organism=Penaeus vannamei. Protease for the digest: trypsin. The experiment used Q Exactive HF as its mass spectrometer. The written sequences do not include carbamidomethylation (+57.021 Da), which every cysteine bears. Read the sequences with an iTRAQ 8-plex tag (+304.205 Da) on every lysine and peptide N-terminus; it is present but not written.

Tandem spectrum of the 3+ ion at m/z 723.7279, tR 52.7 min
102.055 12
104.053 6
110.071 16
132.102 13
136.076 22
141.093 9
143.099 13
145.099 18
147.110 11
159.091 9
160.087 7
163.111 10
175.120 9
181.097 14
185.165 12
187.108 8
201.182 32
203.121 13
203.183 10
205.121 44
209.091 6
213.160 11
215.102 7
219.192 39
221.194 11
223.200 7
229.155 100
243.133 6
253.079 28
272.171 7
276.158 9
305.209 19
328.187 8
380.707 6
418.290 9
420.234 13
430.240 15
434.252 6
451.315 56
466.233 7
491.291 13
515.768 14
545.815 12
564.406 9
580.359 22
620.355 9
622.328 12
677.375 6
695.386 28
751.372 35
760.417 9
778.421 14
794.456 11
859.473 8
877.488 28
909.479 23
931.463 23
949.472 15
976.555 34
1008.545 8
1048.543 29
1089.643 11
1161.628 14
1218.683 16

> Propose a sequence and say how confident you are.
WMEPTVLVDVDEK - almost certain

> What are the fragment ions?
immonium E	102.055
immonium M	104.053
immonium W	159.091
tag ion	305.209
internal LVD	328.187
y1+	451.315
b1+	491.291
y2+	580.359
b2+	622.328
y3-H2O+	677.375
y3+	695.386
b3+	751.372
y4+	794.456
y5+	909.479
b5-H2O+	931.463
b5+	949.472
y6+	1008.545
b6+	1048.543
b7+	1161.628